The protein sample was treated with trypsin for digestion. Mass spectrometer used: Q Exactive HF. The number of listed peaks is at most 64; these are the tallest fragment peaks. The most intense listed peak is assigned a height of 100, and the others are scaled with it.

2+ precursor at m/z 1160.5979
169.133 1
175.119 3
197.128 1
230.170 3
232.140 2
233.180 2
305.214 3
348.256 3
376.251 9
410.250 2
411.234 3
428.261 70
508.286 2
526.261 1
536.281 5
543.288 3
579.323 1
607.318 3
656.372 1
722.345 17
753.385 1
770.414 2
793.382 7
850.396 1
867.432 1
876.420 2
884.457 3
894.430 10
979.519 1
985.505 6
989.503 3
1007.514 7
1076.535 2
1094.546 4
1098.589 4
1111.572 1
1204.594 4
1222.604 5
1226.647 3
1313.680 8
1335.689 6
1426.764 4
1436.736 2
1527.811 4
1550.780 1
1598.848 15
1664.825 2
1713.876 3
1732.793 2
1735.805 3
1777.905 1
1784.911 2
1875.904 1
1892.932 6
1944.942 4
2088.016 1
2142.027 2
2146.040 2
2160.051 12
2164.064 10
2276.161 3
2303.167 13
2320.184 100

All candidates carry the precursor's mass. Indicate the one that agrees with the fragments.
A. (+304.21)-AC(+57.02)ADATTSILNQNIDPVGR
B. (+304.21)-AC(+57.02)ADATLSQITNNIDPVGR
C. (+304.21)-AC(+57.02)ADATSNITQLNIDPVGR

Option: B; peptide: (+304.21)-AC(+57.02)ADATLSQITNNIDPVGR. Totals of matched b and y ions: 23 for A, 32 for B and 23 for C.

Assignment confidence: 99%
Matched peaks:
169.133: internal PV-CO
175.119: y1
197.128: internal PV
232.140: y2
305.214: tag ion
348.256: a1
376.251: b1
410.250: y4-H2O
411.234: y4-NH3
428.261: y4
508.286: a2
526.261: y5-NH3
536.281: b2
543.288: y5
579.323: a3
607.318: b3
656.372: y6
722.345: b4
753.385: y7-NH3
770.414: y7
793.382: b5
867.432: y8-NH3
876.420: b6-H2O
884.457: y8
894.430: b6
979.519: a7
985.505: y9
989.503: b7-H2O
1007.514: b7
1076.535: b8-H2O
1094.546: b8
1098.589: y10
1204.594: b9-H2O
1222.604: b9
1226.647: y11
1313.680: y12
1335.689: b10
1426.764: y13
1436.736: b11
1527.811: y14
1550.780: b12
1598.848: y15
1664.825: b13
1713.876: y16
1777.905: b14
1784.911: y17
1875.904: b15-NH3
1892.932: b15
1944.942: y18
2320.184: prec